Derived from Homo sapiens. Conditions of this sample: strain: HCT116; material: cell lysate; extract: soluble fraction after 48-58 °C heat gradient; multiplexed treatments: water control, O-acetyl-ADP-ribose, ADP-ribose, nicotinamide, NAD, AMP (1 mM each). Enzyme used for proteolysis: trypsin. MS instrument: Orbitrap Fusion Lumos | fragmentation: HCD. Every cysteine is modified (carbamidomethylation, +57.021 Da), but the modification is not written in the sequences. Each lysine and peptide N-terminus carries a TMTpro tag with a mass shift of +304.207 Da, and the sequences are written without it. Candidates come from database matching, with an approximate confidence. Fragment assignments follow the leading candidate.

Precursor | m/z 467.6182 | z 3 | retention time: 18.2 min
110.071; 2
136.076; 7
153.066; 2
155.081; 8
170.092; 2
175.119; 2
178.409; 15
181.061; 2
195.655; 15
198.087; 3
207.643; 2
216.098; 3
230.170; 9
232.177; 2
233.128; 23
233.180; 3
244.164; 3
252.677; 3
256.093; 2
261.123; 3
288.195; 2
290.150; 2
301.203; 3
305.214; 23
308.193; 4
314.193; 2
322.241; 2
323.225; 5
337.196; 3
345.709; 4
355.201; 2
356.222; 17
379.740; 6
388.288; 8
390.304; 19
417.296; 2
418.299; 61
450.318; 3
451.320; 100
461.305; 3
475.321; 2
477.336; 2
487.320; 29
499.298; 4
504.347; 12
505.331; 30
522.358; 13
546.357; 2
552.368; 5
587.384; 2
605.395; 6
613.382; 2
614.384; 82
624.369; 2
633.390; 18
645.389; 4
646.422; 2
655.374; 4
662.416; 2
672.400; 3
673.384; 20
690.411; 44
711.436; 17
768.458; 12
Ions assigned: y(1) at 451.320; y(2) at 614.384; y(3) at 711.436; y(3)^2+ at 356.222; y(4) at 768.458; b(1) at 418.299; b(2) at 505.331; b(3) at 633.390; b(4) at 690.411; b(2)-18 at 487.320; b(4)-18 at 672.400; b(4)-17 at 673.384; a(1) at 390.304; a(2) at 477.336; a(3) at 605.395; a(4) at 662.416; internal-GP at 155.081; internal-SQ-18 at 198.087; internal-SQ at 216.098; internal-PY-28 at 233.128; internal-PY at 261.123; Y immonium at 136.076; whole tag at 305.214
Interpretation: ISQGPYK (0.99)
Calculated mass: 1399.8320 Da; Intensity explained: 76%; Backbone bonds with an ion: 6 of 6; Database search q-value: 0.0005; Organism: Homo sapiens; Observed mass: 1399.833 Da